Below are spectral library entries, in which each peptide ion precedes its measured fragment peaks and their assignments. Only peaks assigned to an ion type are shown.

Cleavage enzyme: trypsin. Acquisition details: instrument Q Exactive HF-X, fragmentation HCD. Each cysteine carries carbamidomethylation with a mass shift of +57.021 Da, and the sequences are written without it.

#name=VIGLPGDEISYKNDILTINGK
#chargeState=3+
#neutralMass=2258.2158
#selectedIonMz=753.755
mz[129.104]=7 <y1-H2O>
mz[136.078]=9 <imm Y>
mz[143.120]=6 <IG-CO internal>
mz[147.115]=5 <y1>
mz[171.115]=4 <IG internal>
mz[173.131]=4 <IS-CO internal>
mz[185.167]=77 <a2>
mz[201.126]=7 <IS internal>
mz[204.137]=6 <y2>
mz[213.163]=38 <b2>
mz[215.142]=4 <LT internal>
mz[229.121]=8 <DI internal>
mz[243.138]=4 <EI internal>
mz[270.114]=8 <PGD internal>
mz[270.185]=73 <b3>
mz[284.201]=4 <IGL internal>
mz[301.155]=4 <y3-NH3>
mz[318.181]=20 <y3>
mz[342.209]=3 <DIL internal>
mz[355.275]=25 <a4>
mz[383.271]=7 <b4>
mz[399.156]=12 <PGDE internal>
mz[431.266]=7 <y4>
mz[512.242]=8 <PGDEI internal>
mz[532.316]=12 <y5>
mz[645.403]=7 <y6>
mz[758.491]=4 <y7>
mz[929.994]=6 <y17-H2O(2+)>
mz[930.489]=11 <y17-NH3(2+)>
mz[939.000]=100 <y17(2+)>
mz[987.560]=7 <y9>
mz[1015.544]=4 <y19-NH3(2+)>
mz[1024.053]=29 <y19(2+)>
mz[1080.595]=3 <y20(2+)>
mz[1115.658]=5 <y10>
mz[1278.714]=4 <y11>
mz[1365.758]=9 <y12>
END
Probability correct: 0.99

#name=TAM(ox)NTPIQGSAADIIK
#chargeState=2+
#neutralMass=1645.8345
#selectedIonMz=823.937
mz[129.104]=5 <y1-H2O>
mz[130.088]=3 <y1-NH3>
mz[147.115]=10 <y1>
mz[173.095]=5 <b2>
mz[216.101]=6 <NT internal>
mz[260.200]=9 <y2>
mz[262.089]=20 <M(ox)N internal>
mz[320.132]=10 <b3>
mz[339.208]=4 <PIQ internal>
mz[345.126]=6 <M(ox)NT-H2O internal>
mz[363.139]=15 <M(ox)NT internal>
mz[373.286]=4 <y3>
mz[434.176]=9 <b4>
mz[471.227]=6 <b5-CH4SO>
mz[488.315]=5 <y4>
mz[517.214]=14 <b5-H2O>
mz[518.200]=9 <b5-NH3>
mz[535.225]=26 <b5>
mz[556.827]=7 <y11(2+)>
mz[559.354]=5 <y5>
mz[598.348]=8 <y12-H2O(2+)>
mz[607.353]=3 <y12(2+)>
mz[630.393]=4 <y6>
mz[717.431]=4 <y7>
mz[727.354]=4 <b7-H2O>
mz[729.385]=3 <y14-NH3(2+)>
mz[774.447]=23 <y8>
mz[814.930]=7 <p-H2O(2+)>
mz[815.424]=7 <p-NH3(2+)>
mz[885.480]=8 <y9-NH3>
mz[902.508]=14 <y9>
mz[1015.593]=5 <y10>
mz[1112.645]=100 <y11>
mz[1213.698]=8 <y12>
mz[1310.720]=4 <y13-NH3>
mz[1327.743]=11 <y13>
END
Probability correct: 0.99

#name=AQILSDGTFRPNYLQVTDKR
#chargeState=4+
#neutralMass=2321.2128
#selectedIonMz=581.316
mz[120.083]=10 <imm F>
mz[136.078]=22 <imm Y>
mz[175.121]=21 <y1>
mz[183.079]=35 <b2-NH3>
mz[200.106]=100 <b2>
mz[303.218]=50 <y2>
mz[313.191]=39 <b3>
mz[519.296]=14 <y4>
mz[632.999]=11 <y16(3+)>
mz[633.333]=15 <y16(3+) iso1>
mz[670.698]=10 <y17(3+)>
mz[746.425]=17 <y6>
mz[768.927]=9 <y12(2+)>
mz[847.962]=28 <y14(2+)>
mz[905.479]=26 <y15(2+)>
mz[940.481]=10 <y16-NH3(2+)>
mz[948.996]=78 <y16(2+)>
mz[1005.539]=10 <y17(2+)>
END
Probability correct: 0.99

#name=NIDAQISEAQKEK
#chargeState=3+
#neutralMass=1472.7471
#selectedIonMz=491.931
mz[101.073]=34 <imm Q>
mz[102.057]=7 <imm E>
mz[129.104]=41 <y1-H2O>
mz[130.088]=12 <y1-NH3>
mz[147.115]=18 <y1>
mz[200.142]=100 <a2>
mz[228.137]=16 <b2>
mz[258.149]=7 <y2-H2O>
mz[315.134]=29 <DAQ internal>
mz[404.257]=10 <y3>
mz[410.219]=11 <y7(2+)>
mz[457.244]=10 <EAQK internal>
mz[466.763]=9 <y8(2+)>
mz[521.787]=9 <y9-H2O(2+)>
mz[522.282]=18 <y9-NH3(2+)>
mz[566.313]=15 <y10(2+)>
mz[603.356]=15 <y5>
mz[623.826]=31 <y11(2+)>
mz[732.401]=13 <y6>
mz[819.431]=54 <y7>
mz[932.519]=25 <y8>
END
Probability correct: 0.99

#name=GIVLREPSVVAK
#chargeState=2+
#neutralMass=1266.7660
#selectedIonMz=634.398
mz[129.104]=88 <y1-H2O>
mz[130.088]=40 <y1-NH3>
mz[143.120]=24 <a2>
mz[147.115]=81 <y1>
mz[159.115]=41 <SV-CO internal>
mz[169.099]=12 <SV-H2O internal>
mz[171.115]=24 <b2>
mz[185.095]=8 <PS internal>
mz[187.110]=18 <SV internal>
mz[200.142]=30 <y2-H2O>
mz[201.126]=10 <y2-NH3>
mz[218.153]=100 <y2>
mz[270.186]=14 <b3>
mz[317.222]=32 <y3>
mz[467.287]=11 <b9-H2O(2+)>
mz[476.291]=10 <b9(2+)>
mz[549.344]=10 <y10(2+)>
mz[600.379]=12 <y6>
mz[668.421]=13 <b6>
mz[852.507]=24 <b8>
mz[923.577]=24 <a9>
mz[951.574]=96 <b9>
mz[1022.650]=29 <a10>
mz[1050.645]=75 <b10>
mz[1093.682]=16 <a11>
mz[1121.683]=43 <b11>
END
Probability correct: 0.99

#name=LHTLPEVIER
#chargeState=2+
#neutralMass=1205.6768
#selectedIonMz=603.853
mz[102.057]=2 <imm E>
mz[110.073]=21 <imm H>
mz[175.121]=14 <y1>
mz[185.167]=30 <VI-CO internal>
mz[187.147]=3 <TL-CO internal>
mz[213.163]=28 <VI internal>
mz[215.142]=3 <TL internal>
mz[223.158]=18 <a2>
mz[239.117]=9 <HT internal>
mz[251.154]=100 <b2>
mz[326.176]=3 <PEV internal>
mz[334.191]=19 <b3-H2O>
mz[352.202]=27 <b3>
mz[447.278]=7 <b4-H2O>
mz[465.288]=3 <b4>
mz[516.322]=7 <y4>
mz[538.306]=25 <y9-H2O(2+)>
mz[547.311]=16 <y9(2+)>
mz[594.852]=21 <p-H2O(2+)>
mz[725.395]=3 <y6-NH3>
mz[742.419]=62 <y6>
mz[855.505]=25 <y7>
mz[938.543]=12 <y8-H2O>
mz[956.554]=77 <y8>
END
Probability correct: 0.99